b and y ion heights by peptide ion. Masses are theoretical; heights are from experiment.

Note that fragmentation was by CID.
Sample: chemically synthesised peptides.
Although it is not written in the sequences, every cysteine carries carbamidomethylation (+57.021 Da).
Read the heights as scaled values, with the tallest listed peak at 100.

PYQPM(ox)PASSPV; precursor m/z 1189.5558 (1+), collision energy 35
<pre>
* MZ=801.360|INT=100 = b7
* MZ=975.424|INT=59 = b9
* MZ=557.293|INT=31 = y6
* MZ=633.270|INT=17 = b5
* MZ=888.392|INT=15 = b8
* MZ=389.203|INT=7 = y4
* MZ=929.440|INT=7 = y9
* MZ=460.240|INT=2 = y5
* MZ=704.328|INT=2 = y7
* MZ=1072.477|INT=2 = b10
* MZ=486.235|INT=1 = b4
</pre>

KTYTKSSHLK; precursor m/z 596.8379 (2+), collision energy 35
<pre>
* MZ=532.790|INT=100 = y9++
* MZ=523.785|INT=80 = b9++
* MZ=1046.563|INT=31 = b9
* MZ=963.526|INT=28 = y8
* MZ=1064.573|INT=28 = y9
* MZ=571.320|INT=24 = y5
* MZ=800.462|INT=14 = y7
* MZ=482.267|INT=10 = y8++
* MZ=933.479|INT=10 = b8
* MZ=484.288|INT=8 = y4
* MZ=622.356|INT=8 = b5
* MZ=699.415|INT=8 = y6
* MZ=260.197|INT=7 = y2
* MZ=400.735|INT=5 = y7++
* MZ=467.243|INT=5 = b8++
* MZ=494.261|INT=5 = b4
* MZ=397.256|INT=4 = y3
* MZ=230.150|INT=3 = b2
* MZ=393.213|INT=3 = b3
* MZ=709.388|INT=3 = b6
* MZ=796.420|INT=3 = b7
* MZ=398.714|INT=2 = b7++
* MZ=350.211|INT=1 = y6++
</pre>

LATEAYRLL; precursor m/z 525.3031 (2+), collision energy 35
<pre>
* MZ=433.243|INT=100 = y7++
* MZ=564.350|INT=69 = y4
* MZ=865.478|INT=65 = y7
* MZ=635.388|INT=62 = y5
* MZ=459.756|INT=44 = b8++
* MZ=805.420|INT=35 = b7
* MZ=764.430|INT=31 = y6
* MZ=468.761|INT=27 = y8++
* MZ=401.287|INT=24 = y3
* MZ=486.256|INT=24 = b5
* MZ=918.504|INT=22 = b8
* MZ=415.219|INT=19 = b4
* MZ=185.128|INT=15 = b2
* MZ=245.186|INT=14 = y2
* MZ=403.214|INT=14 = b7++
* MZ=286.176|INT=12 = b3
* MZ=649.319|INT=11 = b6
* MZ=936.515|INT=7 = y8
</pre>

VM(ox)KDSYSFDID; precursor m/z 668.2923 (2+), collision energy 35
<pre>
* MZ=545.232|INT=100 = b9++
* MZ=601.774|INT=76 = b10++
* MZ=1089.456|INT=49 = b9
* MZ=740.328|INT=20 = b6
* MZ=974.429|INT=16 = b8
* MZ=247.111|INT=10 = b2
* MZ=827.360|INT=9 = b7
* MZ=596.256|INT=8 = y5
* MZ=577.265|INT=6 = b5
* MZ=490.233|INT=5 = b4
* MZ=509.224|INT=5 = y4
* MZ=618.758|INT=4 = y10++
* MZ=759.320|INT=4 = y6
* MZ=362.156|INT=3 = y3
* MZ=375.206|INT=2 = b3
* MZ=846.352|INT=2 = y7
* MZ=961.379|INT=2 = y8
* MZ=487.718|INT=1 = b8++
* MZ=1236.509|INT=1 = y10
</pre>

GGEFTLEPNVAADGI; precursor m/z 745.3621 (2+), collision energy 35
<pre>
* MZ=885.431|INT=100 = y9
* MZ=756.389|INT=99 = y8
* MZ=734.336|INT=75 = b7
* MZ=605.293|INT=55 = b6
* MZ=1044.500|INT=16 = b10
* MZ=446.225|INT=9 = y5
* MZ=998.515|INT=7 = y10
* MZ=1099.563|INT=7 = y11
* MZ=1115.537|INT=5 = b11
* MZ=1186.574|INT=5 = b12
* MZ=1301.601|INT=4 = b13
* MZ=391.161|INT=3 = b4
* MZ=492.209|INT=3 = b5
* MZ=545.293|INT=3 = y6
* MZ=945.431|INT=3 = b9
* MZ=304.150|INT=2 = y3
* MZ=375.187|INT=2 = y4
* MZ=831.388|INT=2 = b8
* MZ=1358.622|INT=2 = b14
* MZ=659.336|INT=1 = y7
* MZ=1246.631|INT=1 = y12
</pre>

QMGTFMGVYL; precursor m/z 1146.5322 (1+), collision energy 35
<pre>
* MZ=852.374|INT=100 = b8
* MZ=1015.438|INT=96 = b9
* MZ=696.284|INT=13 = b6
* MZ=887.433|INT=11 = y8
* MZ=729.364|INT=9 = y6
* MZ=582.296|INT=8 = y5
* MZ=565.244|INT=7 = b5
* MZ=753.306|INT=7 = b7
* MZ=830.412|INT=5 = y7
* MZ=451.255|INT=4 = y4
</pre>

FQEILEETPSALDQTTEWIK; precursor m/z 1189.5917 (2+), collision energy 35
<pre>
* MZ=1388.706|INT=100 = y12
* MZ=1489.753|INT=36 = y13
* MZ=990.478|INT=23 = b8
* MZ=1618.796|INT=18 = y14
* MZ=760.388|INT=16 = b6
* MZ=1133.584|INT=15 = y9
* MZ=1747.839|INT=15 = y15
* MZ=1020.500|INT=14 = y8
* MZ=889.430|INT=11 = b7
* MZ=1860.923|INT=10 = y16
* MZ=518.261|INT=8 = b4
* MZ=1358.684|INT=8 = b12
* MZ=1974.007|INT=8 = y17
* MZ=905.473|INT=7 = y7
* MZ=1052.028|INT=7 = y18++
* MZ=1601.769|INT=7 = b14
* MZ=631.345|INT=6 = b5
* MZ=1245.600|INT=6 = b11
* MZ=1291.653|INT=6 = y11
* MZ=1932.907|INT=6 = b17
* MZ=405.177|INT=5 = b3
* MZ=777.414|INT=5 = y6
* MZ=1204.621|INT=5 = y10
* MZ=987.507|INT=4 = y17++
* MZ=446.276|INT=3 = y3
* MZ=602.814|INT=3 = y10++
* MZ=676.366|INT=3 = y5
* MZ=1116.057|INT=3 = y19++
* MZ=1174.563|INT=3 = b10
* MZ=1473.711|INT=3 = b13
* MZ=694.856|INT=2 = y12++
* MZ=1087.531|INT=2 = b9
* MZ=1803.865|INT=2 = b16
* MZ=575.319|INT=1 = y4
* MZ=874.423|INT=1 = y15++
* MZ=930.965|INT=1 = y16++
* MZ=1702.817|INT=1 = b15
</pre>

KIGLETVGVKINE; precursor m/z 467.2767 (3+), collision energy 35
<pre>
* MZ=659.372|INT=100 = y6
* MZ=371.229|INT=43 = b7++
* MZ=642.382|INT=42 = b6
* MZ=626.885|INT=24 = b12++
* MZ=330.190|INT=23 = y6++
* MZ=379.724|INT=17 = y7++
* MZ=741.451|INT=16 = b7
* MZ=602.351|INT=14 = y5
* MZ=399.740|INT=13 = b8++
* MZ=503.282|INT=13 = y4
* MZ=321.695|INT=10 = b6++
* MZ=569.863|INT=10 = b11++
* MZ=541.334|INT=8 = b5
* MZ=430.248|INT=6 = y8++
* MZ=148.060|INT=5 = y1
* MZ=449.274|INT=5 = b9++
* MZ=412.292|INT=4 = b4
* MZ=262.103|INT=3 = y2
* MZ=301.679|INT=3 = y5++
* MZ=494.769|INT=2 = y9++
* MZ=513.321|INT=2 = b10++
* MZ=636.364|INT=2 = y12++
* MZ=758.441|INT=2 = y7
* MZ=798.472|INT=2 = b8
* MZ=299.208|INT=1 = b3
* MZ=375.187|INT=1 = y3
* MZ=897.540|INT=1 = b9
</pre>

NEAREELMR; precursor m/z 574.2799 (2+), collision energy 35
<pre>
* MZ=452.737|INT=100 = y7++
* MZ=973.441|INT=15 = b8
* MZ=729.316|INT=13 = b6
* MZ=419.243|INT=11 = y3
* MZ=548.286|INT=10 = y4
* MZ=677.329|INT=7 = y5
* MZ=842.400|INT=7 = b7
* MZ=175.119|INT=5 = y1
* MZ=600.274|INT=4 = b5
* MZ=417.219|INT=3 = y6++
* MZ=517.258|INT=3 = y8++
* MZ=904.467|INT=3 = y7
* MZ=244.093|INT=2 = b2
* MZ=471.231|INT=2 = b4
* MZ=306.159|INT=1 = y2
* MZ=315.130|INT=1 = b3
* MZ=487.224|INT=1 = b8++
</pre>